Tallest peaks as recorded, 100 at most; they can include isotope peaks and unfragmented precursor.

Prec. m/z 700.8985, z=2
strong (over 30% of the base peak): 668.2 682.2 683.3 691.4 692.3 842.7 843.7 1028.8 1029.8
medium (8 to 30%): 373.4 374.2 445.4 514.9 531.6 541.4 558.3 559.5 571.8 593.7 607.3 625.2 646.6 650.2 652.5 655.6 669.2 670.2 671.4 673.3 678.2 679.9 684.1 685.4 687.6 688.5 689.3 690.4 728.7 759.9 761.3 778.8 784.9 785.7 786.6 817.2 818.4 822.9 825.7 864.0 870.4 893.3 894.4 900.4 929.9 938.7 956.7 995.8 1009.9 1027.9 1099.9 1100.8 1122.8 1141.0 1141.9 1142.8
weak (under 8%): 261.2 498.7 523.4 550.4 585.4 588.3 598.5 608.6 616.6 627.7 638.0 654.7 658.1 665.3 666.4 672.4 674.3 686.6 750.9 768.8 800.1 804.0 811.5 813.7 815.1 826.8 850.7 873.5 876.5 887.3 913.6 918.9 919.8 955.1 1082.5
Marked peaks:
- y3, 261.2
- y5, 445.4
- y8, 728.7
- y9, 785.7
- y10, 842.7
- y11, 1028.8
- y12, 1099.9
- b4, 373.4
- b5, 559.5
- b6, 616.6
- b10, 956.7
- b11, 1027.9
- b12, 1141.0
- b6-H2O, 598.5
- b10-H2O, 938.7
- b12-H2O, 1122.8
- a5, 531.6
- y10-NH3 or b9-H2O, 825.7
- prec-H2O^2, 691.4
- y9 isotope, 786.6
- y11 isotope, 1029.8
- y12 isotope, 1100.8
- b12 isotope, 1141.9
Assignment: TSLAWGGGLLAIGGK (confident, 99%)
Mods: none; Calculated mass: 1399.7823 Da; Precursor mass error: +0.1 ppm; Matched intensity: 35%; Backbone bonds with an ion: 8 of 14; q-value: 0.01; Precursor neutral mass: 1399.782 Da; Residues whose order the peaks leave open: T1-L3, G8-L10, G13-K15

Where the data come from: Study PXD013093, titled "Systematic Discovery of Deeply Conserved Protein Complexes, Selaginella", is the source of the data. The material is from Selaginella moellendorffii. Co-fractionation mass spectrometry of a native protein extract from the spike moss Selaginella moellendorffii to discover conserved protein complexes. One extract from green tissue was separated by size exclusion chromatography and by a triple-column ion exchange series, and each fraction was analysed by LC-MS/MS. The sample: run type: fraction series; material: green tissue; extract: native protein extract, size exclusion chromatography; fraction: SEC fraction 12. Protease for the digest: trypsin. Analysis was carried out on Orbitrap Fusion Lumos. Fragment masses are of low resolution, good to about 0.5 m/z.